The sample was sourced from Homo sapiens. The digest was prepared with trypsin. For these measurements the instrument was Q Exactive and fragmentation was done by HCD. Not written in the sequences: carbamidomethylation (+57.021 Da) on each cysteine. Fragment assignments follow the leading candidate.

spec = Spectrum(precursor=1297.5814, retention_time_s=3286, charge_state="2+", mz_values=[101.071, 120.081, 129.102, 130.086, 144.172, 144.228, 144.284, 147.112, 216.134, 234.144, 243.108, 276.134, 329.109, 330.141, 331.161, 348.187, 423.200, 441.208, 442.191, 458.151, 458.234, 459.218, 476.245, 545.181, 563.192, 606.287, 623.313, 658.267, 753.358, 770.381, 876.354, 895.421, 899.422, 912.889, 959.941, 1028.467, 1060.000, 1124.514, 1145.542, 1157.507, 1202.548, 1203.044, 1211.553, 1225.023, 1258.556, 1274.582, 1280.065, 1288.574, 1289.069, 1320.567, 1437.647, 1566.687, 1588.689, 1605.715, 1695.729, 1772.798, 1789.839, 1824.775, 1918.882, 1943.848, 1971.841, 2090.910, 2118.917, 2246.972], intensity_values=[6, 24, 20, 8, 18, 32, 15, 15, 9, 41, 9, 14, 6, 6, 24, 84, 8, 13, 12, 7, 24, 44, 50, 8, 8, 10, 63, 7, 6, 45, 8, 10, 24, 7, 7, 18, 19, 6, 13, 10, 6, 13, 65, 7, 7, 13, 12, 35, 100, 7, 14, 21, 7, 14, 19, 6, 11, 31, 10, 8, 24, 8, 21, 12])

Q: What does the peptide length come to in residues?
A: The peptide has 22 residues.

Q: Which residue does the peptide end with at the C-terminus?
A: Lysine [K].

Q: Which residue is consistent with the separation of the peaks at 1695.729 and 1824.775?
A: Delta = 129.046; match: glutamate (E) (residue mass 129.043).

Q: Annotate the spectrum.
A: 147.11: y1; 234.14: y2; 348.19: y3; 476.25: y4; 623.31: y5; 770.38: y6; 899.42: y7; 1028.47: y8; 1157.51: y9; 1320.57: y10; 1605.72: y12; 1789.84: y14; 895.42: y14^2; 1918.88: y15; 959.94: y15^2; 1060.00: y17^2; 1124.51: y18^2; 1211.55: y20^2; 563.19: b6; 876.35: b9; 1145.54: b11; 1274.58: b12; 1437.65: b13; 1566.69: b14; 1695.73: b15; 1824.78: b16; 912.89: b16^2; 1971.84: b17; 2118.92: b18; 2246.97: b19; 129.10: y1-18; 130.09: y1-17; 216.13: y2-18; 331.16: y3-17; 458.23: y4-18; 459.22: y4-17; 606.29: y5-17; 753.36: y6-17; 1588.69: y12-17; 1772.80: y14-17; 1202.55: y20-18^2; 1203.04: y20-17^2; 329.11: b4-18; 458.15: b5-18; 545.18: b6-18; 658.27: b7-18; 1943.85: a17; 2090.91: a18; 1288.57: precursor-18^2; 1289.07: precursor-17^2; 243.11: int. QN; 276.13: int. FQ; 330.14: int. QNS; 423.20: int. FFQ; 101.07: imm Q; 120.08: imm F

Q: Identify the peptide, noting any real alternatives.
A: {"GN(deam)SSESIEAIREYEEEFFQNSK": "98%"}

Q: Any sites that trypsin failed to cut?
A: n = 1; after R11.

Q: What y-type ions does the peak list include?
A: y1, y2, y3, y4, y5, y6, y7, y8, y9, y10, y12, y14, y15, y17, y18 and y20.

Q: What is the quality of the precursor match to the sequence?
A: The error is +1.0 ppm relative to the theoretical m/z of 1297.5801.